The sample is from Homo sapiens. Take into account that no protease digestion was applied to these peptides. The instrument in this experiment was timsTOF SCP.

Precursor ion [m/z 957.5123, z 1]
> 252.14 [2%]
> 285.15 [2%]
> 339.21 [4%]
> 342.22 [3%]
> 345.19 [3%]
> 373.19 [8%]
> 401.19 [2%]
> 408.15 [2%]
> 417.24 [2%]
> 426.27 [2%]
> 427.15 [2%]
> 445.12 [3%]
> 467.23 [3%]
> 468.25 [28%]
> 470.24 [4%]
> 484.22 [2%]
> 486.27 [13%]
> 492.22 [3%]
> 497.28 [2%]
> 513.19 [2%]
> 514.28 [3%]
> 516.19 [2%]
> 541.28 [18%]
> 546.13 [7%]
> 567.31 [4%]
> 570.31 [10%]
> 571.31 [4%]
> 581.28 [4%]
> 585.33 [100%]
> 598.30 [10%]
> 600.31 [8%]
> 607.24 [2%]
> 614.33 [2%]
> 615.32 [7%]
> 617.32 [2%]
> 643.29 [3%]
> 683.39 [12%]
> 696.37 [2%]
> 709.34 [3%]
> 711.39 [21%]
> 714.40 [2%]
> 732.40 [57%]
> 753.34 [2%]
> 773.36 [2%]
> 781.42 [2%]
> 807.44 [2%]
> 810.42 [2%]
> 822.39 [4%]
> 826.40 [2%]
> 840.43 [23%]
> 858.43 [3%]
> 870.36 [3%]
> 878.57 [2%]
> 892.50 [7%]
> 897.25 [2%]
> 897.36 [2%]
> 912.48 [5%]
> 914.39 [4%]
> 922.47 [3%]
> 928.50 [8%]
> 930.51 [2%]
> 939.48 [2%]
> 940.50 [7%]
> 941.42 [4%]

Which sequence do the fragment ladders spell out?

The uncharged mass of the precursor at m/z 957.5123 (1+) is 956.505 Da.

y series, read from the C-terminus, beginning at water plus a proton (19.018):
y 417.24: +398.22 = residues left unassigned
y 585.33: +168.09 = a gap that fits A + P (order open)
y 732.40: +147.07 = F
Remaining mass between the last y ion and MH+: 225.11 = a gap that fits P + Q (order open)

The b series is read from the N-terminus and starts from a proton (1.007):
b 470.24: +469.23 = residues left unassigned
b 541.28: +71.04 = A
b 598.30: +57.02 = G
b 711.39: +113.09 = L/I
b 840.43: +129.04 = E
Whole peptide (MH+, less water) minus the last b ion: 99.07 = V

Across the two ladders, b 470.24 to the complement of y 585.33: 97.05 = P

Putting the steps together: {225.11}FPAGLEV. This is not a full sequence. L = Leu or Ile.

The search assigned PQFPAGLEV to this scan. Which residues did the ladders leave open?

225.11: PQ, 225.111 by calculation
Calculated mass 956.497 Da; observed 956.505 Da.

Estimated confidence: 99%
Fragment matches:
m/z 339.21: PAGL internal
m/z 345.19: a3
m/z 373.19: QFP internal
m/z 417.24: y4
m/z 468.25: PAGLE internal
m/z 470.24: b4
m/z 541.28: b5
m/z 567.31: y6-H2O
m/z 570.31: a6
m/z 571.31: a6 13C
m/z 581.28: b6-NH3
m/z 585.33: y6
m/z 598.30: b6
m/z 683.39: a7
m/z 711.39: b7
m/z 732.40: y7
m/z 840.43: b8